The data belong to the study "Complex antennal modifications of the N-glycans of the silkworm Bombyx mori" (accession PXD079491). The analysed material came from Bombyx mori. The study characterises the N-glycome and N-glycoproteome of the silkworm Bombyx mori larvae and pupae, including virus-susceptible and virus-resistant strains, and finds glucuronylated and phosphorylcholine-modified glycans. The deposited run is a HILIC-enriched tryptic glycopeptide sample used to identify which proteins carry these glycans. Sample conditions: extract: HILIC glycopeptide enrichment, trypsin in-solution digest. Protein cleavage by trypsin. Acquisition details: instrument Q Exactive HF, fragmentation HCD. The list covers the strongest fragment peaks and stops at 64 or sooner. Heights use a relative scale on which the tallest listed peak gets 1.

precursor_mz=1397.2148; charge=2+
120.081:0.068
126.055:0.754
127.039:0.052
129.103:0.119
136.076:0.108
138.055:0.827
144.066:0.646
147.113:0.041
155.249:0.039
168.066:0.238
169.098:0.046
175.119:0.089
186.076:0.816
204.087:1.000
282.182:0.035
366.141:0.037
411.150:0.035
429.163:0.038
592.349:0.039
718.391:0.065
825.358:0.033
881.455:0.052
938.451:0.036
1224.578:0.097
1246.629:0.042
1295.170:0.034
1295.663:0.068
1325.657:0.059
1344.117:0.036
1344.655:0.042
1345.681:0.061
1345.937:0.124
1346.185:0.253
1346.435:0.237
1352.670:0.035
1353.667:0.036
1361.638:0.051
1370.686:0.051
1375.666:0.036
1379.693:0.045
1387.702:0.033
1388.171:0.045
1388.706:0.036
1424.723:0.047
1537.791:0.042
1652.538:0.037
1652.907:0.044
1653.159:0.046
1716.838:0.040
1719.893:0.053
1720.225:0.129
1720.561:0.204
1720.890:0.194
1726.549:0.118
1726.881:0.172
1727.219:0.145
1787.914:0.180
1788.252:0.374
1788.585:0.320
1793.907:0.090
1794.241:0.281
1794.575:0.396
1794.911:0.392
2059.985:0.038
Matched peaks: 120.081 = F immonium; 175.119 = y1; 1388.171 = precursor-H2O^2+; 1388.706 = precursor-NH3^2+; 2059.985 = b21
First choice: DSSPELALFAGNGGSEDGRAKLELGFR
Match confidence: 20%
Competing matches: [Carbamidomethyl]-LSTPTYGDLNHLVSLTMSGVTTC[Carbamidomethyl]LR 20%; LSTPTYGDLNH[Carbamidomethyl]LVSLTMSGVTTC[Carbamidomethyl]LR 15%